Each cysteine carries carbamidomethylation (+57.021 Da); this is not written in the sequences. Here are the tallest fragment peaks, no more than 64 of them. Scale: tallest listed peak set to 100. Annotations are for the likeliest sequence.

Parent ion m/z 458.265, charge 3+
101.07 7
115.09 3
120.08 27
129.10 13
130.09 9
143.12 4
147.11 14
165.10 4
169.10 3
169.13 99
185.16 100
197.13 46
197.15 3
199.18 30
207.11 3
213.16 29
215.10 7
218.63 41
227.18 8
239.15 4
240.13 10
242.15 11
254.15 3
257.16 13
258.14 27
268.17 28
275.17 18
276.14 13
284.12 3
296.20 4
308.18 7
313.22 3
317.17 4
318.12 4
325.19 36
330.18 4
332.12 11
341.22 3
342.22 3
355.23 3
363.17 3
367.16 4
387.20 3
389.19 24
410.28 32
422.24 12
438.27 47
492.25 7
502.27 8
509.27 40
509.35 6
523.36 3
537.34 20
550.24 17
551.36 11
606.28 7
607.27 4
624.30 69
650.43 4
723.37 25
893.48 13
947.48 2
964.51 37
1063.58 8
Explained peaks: 101.07 is imm. Q; 120.08 is imm. F; 129.10 is y1-H2O; 130.09 is y1-NH3; 147.11 is y1; 169.13 is int. VP-CO; 185.16 is a2; 197.13 is int. VP; 213.16 is b2; 215.10 is int. VD; 242.15 is int. AGL; 257.16 is y2-H2O; 258.14 is y2-NH3; 268.17 is int. PVA; 275.17 is y2; 276.14 is int. FQ; 296.20 is int. VPV; 325.19 is int. PVAG; 341.22 is int. VAGL; 363.17 is int. SFQ; 422.24 is y3; 438.27 is int. PVAGL; 492.25 is y4-NH3; 509.27 is y4; 509.35 is a6; 537.34 is b6; 606.28 is y5-H2O; 607.27 is y5-NH3; 624.30 is y5; 650.43 is b7; 723.37 is y6; 893.48 is y8; 947.48 is y9-NH3; 964.51 is y9; 1063.58 is y10
First choice: LVPVAGLVDSFQK
Estimated confidence: very strong
Lower-ranked matches: n/a
Modifications: none; Chemical formula: C64H105N15O18; Theoretical neutral mass: 1371.7762 Da; Share of listed intensity explained: 76%; Cleavages seen: 11 of 12; Protein match: ATP synthase subunit d, mitochondrial (ATPsynD, Q24251); Position in protein: 60-72; Species: Drosophila melanogaster; Neutral mass: 1371.773 Da; Order not fixed by the main ion series: L1-V2

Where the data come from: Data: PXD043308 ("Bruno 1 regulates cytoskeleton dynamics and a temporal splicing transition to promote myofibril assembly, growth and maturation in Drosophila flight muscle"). The sample comes from Drosophila melanogaster. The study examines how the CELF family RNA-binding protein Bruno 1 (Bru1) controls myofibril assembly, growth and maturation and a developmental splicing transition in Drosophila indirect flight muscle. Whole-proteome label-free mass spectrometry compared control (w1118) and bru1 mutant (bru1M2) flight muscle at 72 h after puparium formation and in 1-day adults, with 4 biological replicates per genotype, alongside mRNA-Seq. Recorded for this sample: material: flight muscle. Enzyme: trypsin. The peptide ions were fragmented by HCD; the mass spectrometer was Q Exactive HF.